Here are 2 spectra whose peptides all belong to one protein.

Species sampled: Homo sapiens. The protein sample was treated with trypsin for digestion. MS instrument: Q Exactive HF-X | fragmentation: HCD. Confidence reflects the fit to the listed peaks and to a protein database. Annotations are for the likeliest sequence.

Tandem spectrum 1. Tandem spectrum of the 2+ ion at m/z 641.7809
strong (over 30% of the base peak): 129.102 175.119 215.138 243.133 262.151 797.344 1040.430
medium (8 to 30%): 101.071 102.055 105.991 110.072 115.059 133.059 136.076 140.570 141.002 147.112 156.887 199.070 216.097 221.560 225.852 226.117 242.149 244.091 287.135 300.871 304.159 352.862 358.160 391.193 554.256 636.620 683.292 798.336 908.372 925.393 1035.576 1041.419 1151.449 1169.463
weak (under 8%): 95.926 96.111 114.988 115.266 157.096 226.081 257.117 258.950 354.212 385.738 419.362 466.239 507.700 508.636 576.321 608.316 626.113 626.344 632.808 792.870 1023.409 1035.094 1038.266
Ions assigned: imm(Q) 101.071 | imm(E) 102.055 | imm(Y) 136.076 | y1 175.119 | a2 215.138 | int. DQ-CO 216.097 | b2 243.133 | int. DQ 244.091 | y2 262.151 | b3 358.160 | y3 391.193 | y4 554.256 | y5 683.292 | y6 797.344 | y7-NH3 908.372 | y7 925.393 | y8-NH3 1023.409 | y8 1040.430 | y9-H2O 1151.449 | y9 1169.463
Peptide call: LEDQNEYESR
Confidence: 0.99

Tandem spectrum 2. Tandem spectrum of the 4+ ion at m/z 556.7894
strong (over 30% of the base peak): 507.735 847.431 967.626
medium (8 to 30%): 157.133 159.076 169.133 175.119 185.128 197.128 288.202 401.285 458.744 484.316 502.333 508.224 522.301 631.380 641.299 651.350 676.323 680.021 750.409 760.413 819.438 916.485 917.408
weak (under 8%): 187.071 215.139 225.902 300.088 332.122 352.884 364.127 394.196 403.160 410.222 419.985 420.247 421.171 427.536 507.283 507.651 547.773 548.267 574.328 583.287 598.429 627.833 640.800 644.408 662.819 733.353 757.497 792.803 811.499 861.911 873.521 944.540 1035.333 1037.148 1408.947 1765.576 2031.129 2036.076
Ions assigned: a2 159.076 | y1 175.119 | b2 187.071 | y2 288.202 | y3 401.285 | b10+++ 427.536 | y4-H2O 484.316 | y4 502.333 | y5 631.380 | b10++ 640.800 | b10++ 13C 641.299 | b11++ 676.323 | y16+++ 680.021 | y6 760.413 | y13++ 819.438 | b14++ 861.911 | y7 873.521 | y8 944.540
Peptide call: DADEREKWIHALEETILR
Confidence: 0.99

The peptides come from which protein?
Oxysterol-binding protein-related protein 9 (OSBPL9, Q96SU4).

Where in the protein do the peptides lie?
DADEREKWIHALEETILR (83-100), LEDQNEYESR (657-666).

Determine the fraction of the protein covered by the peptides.
Residues covered: 28; residues in the protein: 736; coverage: 4%.